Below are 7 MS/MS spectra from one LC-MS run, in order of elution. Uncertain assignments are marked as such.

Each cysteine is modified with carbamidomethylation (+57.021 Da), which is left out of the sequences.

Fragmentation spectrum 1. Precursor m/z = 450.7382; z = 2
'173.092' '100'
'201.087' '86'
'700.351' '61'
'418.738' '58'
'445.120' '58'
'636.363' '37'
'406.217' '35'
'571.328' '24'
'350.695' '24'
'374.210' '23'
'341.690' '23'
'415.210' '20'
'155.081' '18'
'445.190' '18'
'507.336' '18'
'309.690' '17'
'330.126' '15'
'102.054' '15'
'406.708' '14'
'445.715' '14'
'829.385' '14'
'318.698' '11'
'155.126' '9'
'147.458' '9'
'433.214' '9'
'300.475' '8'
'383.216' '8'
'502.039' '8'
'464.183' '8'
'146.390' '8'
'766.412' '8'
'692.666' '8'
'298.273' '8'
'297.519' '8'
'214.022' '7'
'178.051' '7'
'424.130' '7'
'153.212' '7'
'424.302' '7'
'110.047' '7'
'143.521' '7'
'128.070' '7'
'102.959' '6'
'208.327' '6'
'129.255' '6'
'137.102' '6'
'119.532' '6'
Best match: unknown

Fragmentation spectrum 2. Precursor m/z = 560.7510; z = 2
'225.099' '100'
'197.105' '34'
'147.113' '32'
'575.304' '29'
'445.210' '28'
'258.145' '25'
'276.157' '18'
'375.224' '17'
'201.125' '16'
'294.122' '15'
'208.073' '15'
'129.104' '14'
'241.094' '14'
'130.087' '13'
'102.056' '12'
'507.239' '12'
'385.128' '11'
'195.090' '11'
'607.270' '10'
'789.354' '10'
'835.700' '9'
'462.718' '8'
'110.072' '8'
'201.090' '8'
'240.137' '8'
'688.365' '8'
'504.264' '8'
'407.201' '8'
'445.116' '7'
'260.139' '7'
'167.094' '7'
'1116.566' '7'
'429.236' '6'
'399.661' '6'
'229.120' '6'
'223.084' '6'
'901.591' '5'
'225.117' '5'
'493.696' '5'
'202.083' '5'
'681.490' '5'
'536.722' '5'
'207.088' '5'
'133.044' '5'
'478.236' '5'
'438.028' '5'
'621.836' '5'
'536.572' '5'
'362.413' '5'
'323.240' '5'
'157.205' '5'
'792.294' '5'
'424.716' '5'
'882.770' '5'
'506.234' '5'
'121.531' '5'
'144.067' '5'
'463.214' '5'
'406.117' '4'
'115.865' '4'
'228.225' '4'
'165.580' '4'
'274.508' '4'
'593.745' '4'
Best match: unknown

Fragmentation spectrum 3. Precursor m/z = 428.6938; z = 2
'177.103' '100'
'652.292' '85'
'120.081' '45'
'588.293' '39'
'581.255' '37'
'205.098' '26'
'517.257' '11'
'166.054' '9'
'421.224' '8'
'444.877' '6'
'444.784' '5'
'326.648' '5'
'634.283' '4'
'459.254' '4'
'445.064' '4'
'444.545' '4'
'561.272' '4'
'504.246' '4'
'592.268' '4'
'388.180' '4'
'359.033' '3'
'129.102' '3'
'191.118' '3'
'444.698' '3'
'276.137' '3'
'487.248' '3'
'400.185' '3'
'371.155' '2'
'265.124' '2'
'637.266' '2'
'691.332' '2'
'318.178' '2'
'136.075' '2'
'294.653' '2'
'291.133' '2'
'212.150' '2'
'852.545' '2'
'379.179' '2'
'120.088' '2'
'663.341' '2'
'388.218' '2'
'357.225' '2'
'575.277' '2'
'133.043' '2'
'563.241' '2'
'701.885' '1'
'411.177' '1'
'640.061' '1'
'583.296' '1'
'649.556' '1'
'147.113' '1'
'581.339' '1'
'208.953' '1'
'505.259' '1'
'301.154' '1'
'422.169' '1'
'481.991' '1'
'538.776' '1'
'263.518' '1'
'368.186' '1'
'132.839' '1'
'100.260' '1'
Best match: GFACRVM(ox)
Match confidence: 99%
Marked peaks:
120.081  imm F
133.043  imm C(cam)
166.054  y1
177.103  a2
205.098  b2
265.124  y2
276.137  b3
291.133  y4^2
294.653  y5-64^2
326.648  y5^2
357.225  y3-64
368.186  y6-64^2
388.180  int(ACR)
400.185  y6^2
421.224  y3
487.248  int(ACRV)
517.257  y4-64
563.241  y4-18
581.255  y4
588.293  y5-64
592.268  b5
652.292  y5
663.341  a6
691.332  b6

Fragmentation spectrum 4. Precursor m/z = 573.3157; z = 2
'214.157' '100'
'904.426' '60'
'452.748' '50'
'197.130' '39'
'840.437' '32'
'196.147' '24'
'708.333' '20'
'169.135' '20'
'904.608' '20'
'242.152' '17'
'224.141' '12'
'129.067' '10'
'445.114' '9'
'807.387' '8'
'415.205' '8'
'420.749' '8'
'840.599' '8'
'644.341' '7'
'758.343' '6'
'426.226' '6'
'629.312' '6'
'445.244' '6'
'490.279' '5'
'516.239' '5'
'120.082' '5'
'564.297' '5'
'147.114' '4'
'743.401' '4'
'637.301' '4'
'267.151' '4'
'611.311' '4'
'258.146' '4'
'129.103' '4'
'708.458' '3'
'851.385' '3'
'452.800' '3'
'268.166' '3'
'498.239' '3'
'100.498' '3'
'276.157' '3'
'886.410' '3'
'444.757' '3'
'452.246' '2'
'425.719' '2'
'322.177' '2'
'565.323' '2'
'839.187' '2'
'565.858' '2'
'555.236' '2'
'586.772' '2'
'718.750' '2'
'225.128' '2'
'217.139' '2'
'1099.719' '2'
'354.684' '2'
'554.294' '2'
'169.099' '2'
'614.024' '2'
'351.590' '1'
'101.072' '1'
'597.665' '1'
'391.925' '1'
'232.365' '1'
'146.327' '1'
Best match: QIPVAM(ox)TLEK
Match confidence: 99%
Marked peaks:
101.072  a1
129.103  y1-18
147.114  y1
214.157  a2
224.141  b2-18
225.128  b2-17
242.152  b2
258.146  y2-18
268.166  int(PVA)
276.157  y2
322.177  b3-17
354.684  y6^2
415.205  int(PVAM(ox))
420.749  y8-64^2
452.748  y8^2
490.279  y4
564.297  prec-18^2
637.301  y5
708.333  y6

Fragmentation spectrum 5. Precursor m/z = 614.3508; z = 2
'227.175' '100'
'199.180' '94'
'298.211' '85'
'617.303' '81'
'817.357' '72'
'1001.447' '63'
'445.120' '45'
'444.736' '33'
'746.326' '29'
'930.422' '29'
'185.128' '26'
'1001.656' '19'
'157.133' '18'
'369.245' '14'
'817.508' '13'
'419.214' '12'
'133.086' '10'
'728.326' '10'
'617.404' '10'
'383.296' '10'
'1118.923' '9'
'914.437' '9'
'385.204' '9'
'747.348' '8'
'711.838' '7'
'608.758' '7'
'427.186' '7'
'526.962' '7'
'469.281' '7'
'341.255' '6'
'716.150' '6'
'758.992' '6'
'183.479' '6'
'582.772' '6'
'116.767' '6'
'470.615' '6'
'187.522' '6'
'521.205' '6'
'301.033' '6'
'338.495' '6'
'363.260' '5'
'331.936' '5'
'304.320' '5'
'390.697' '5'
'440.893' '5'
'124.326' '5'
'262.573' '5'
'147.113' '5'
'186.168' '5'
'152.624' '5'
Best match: LLALAEPTSNAK
Match confidence: 90%
Marked peaks:
147.113  y1
199.180  a2
227.175  b2
298.211  b3
369.245  int(LALA)
385.204  int(ALAE)
419.214  y4
617.303  y6

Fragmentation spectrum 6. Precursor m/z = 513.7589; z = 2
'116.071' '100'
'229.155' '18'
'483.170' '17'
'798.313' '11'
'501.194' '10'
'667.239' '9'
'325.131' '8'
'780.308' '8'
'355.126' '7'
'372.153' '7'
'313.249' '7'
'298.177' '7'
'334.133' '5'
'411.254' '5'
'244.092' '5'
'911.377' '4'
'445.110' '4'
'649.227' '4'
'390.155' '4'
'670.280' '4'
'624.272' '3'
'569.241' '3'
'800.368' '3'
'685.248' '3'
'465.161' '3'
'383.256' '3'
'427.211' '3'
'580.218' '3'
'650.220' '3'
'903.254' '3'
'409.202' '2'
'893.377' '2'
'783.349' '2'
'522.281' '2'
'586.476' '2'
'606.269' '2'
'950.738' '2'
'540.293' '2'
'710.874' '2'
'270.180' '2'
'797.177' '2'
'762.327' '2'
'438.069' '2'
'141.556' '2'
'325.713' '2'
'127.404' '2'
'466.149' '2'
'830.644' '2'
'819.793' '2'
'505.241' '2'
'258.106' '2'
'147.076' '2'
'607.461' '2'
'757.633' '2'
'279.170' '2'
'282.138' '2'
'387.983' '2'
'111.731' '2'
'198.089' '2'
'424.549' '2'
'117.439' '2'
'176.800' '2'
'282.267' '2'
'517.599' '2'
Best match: EGADQPSILP
Match confidence: 90%
Marked peaks:
116.071  y1
229.155  y2
244.092  int(DQ)
258.106  b3
298.177  int(PSI)
355.126  b4-18
372.153  int(GADQ)
411.254  y4-18
483.170  b5-18
501.194  b5
505.241  prec-17^2
580.218  b6-18

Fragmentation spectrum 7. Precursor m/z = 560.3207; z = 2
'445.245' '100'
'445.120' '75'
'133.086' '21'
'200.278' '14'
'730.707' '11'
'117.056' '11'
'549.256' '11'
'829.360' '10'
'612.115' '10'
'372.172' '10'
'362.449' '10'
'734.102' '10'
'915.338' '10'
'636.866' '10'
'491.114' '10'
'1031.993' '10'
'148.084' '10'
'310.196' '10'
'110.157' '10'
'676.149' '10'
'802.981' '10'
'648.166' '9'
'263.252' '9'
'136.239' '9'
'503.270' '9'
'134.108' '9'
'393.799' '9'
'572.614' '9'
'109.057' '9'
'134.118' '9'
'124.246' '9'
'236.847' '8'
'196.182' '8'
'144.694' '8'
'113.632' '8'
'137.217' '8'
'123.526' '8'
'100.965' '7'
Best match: no peptide assigned

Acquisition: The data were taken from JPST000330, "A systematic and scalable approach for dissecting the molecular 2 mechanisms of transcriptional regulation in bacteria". The sample was prepared from Escherichia coli. The study combines massively parallel reporter assays, DNA affinity chromatography with SILAC mass spectrometry, and information-theoretic modelling to dissect bacterial promoters in Escherichia coli. Promoter DNA regions, such as those of dgoR and purT, are used as baits to identify the transcription factors that bind them, with scrambled DNA as a control. Cleaved with trypsin. Mass spectrometer: LTQ Orbitrap Elite. Fragmentation method: HCD.